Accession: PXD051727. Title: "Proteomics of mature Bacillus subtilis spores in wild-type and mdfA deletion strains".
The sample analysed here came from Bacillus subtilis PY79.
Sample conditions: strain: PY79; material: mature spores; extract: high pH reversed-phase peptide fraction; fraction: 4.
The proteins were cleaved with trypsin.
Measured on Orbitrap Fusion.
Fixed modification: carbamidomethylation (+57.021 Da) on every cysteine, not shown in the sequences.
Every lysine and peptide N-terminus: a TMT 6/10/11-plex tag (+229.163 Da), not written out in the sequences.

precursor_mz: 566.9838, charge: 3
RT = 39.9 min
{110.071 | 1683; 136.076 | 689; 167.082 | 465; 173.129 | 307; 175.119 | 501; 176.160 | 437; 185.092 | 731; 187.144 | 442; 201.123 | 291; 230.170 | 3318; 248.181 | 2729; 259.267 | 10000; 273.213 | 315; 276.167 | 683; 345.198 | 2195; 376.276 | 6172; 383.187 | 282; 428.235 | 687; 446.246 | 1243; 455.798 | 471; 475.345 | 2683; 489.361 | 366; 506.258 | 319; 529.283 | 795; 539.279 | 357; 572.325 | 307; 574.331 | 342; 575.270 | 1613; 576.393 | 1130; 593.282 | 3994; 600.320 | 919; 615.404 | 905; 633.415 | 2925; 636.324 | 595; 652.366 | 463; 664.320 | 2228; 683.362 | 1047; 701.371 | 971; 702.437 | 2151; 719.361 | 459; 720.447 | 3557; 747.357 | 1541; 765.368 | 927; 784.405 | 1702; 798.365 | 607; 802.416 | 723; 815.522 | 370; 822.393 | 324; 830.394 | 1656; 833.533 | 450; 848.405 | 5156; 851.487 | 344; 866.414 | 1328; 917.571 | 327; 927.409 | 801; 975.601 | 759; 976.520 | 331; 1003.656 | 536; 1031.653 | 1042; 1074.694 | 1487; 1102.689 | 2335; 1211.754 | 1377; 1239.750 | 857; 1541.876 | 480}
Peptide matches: {"N[+0.9840]TM[+15.9949]ATTLSGTVK": "99%"}
Formula: C66[13C]8H129N15[15N]2O25S
Calculated monoisotopic mass: 1697.9275 Da
Bond coverage: 11 of 11
Protein: Oligopeptidase PepF (pepF, O31605)
Protein positions: 296-307
Precursor neutral mass: 1697.930 Da
Order not shown by the fragments: none
Peak identities:
173.129  int(LS-CO)
201.123  int(LS)
230.170  cleaved tag
345.198  b1+
376.276  y1+
428.235  b2-H2O+
446.246  b2+
475.345  y2+
529.283  b3-CH4SO+
575.270  b3-H2O+
576.393  y3+
593.282  b3+
600.320  b4-CH4SO+
615.404  y4-H2O+
633.415  y4+
636.324  a4+
664.320  b4+
701.371  b5-CH4SO+
702.437  y5-H2O+
720.447  y5+
747.357  b5-H2O+
765.368  b5+
802.416  b6-CH4SO+
815.522  y6-H2O+
833.533  y6+
848.405  b6-H2O+
866.414  b6+